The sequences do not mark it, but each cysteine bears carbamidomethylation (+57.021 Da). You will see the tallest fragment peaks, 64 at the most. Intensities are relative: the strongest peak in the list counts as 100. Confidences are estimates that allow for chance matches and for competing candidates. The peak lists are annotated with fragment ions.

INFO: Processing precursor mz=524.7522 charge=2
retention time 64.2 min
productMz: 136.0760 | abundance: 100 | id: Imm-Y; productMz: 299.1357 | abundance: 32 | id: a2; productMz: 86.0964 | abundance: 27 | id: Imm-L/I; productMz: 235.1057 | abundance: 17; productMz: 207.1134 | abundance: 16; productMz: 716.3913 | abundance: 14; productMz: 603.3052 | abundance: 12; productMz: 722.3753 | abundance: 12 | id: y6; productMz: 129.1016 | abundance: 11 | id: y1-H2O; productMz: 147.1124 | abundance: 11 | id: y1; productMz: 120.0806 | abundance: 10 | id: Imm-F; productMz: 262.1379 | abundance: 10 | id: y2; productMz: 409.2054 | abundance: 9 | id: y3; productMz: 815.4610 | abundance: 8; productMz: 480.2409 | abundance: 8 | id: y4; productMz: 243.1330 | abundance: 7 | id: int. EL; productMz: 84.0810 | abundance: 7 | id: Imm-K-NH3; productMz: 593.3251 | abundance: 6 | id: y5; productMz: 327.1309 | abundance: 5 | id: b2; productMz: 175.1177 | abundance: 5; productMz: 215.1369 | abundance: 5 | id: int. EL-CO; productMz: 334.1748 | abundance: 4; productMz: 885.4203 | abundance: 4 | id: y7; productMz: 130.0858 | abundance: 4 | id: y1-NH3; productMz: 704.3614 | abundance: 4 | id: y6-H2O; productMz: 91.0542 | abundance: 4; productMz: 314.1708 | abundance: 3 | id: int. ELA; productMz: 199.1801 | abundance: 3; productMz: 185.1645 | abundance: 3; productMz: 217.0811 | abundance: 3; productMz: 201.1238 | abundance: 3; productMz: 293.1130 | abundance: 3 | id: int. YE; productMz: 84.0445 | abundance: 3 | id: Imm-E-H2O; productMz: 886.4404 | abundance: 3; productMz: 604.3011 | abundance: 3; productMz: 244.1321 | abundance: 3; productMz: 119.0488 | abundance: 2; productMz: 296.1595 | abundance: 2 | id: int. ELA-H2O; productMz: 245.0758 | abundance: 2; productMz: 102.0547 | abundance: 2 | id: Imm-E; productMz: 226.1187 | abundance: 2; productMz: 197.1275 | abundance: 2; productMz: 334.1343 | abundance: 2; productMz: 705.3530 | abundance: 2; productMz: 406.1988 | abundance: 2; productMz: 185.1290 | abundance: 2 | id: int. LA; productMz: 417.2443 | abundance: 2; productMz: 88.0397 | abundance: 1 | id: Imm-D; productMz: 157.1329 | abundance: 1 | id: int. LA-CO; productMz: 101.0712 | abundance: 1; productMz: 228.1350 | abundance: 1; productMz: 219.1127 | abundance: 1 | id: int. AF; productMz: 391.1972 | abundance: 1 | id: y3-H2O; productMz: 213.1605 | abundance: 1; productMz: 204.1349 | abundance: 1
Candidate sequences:
- YYELAFDK (99%)
PTMs: none | Chemical formula: C51H69N9O15 | Monoisotopic mass: 1047.4913 Da | Error: -1.4 ppm | Matched intensity: 71% | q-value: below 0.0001 | Protein: Actin-related protein 7 (ARP7, Q12406) | Residues: 123-130 | Order not shown by the fragments: none

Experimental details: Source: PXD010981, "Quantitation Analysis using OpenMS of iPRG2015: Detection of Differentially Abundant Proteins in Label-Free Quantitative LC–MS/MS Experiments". The sample originates from Saccharomyces cerevisiae. Conditions of this sample: strain: S288c (ATCC 204508); material: tryptic digest of whole cells with spiked-in protein digests; spike-in mixture: sample 1. Cleaved with trypsin. Fragmentation was carried out by HCD, with Q Exactive as the instrument.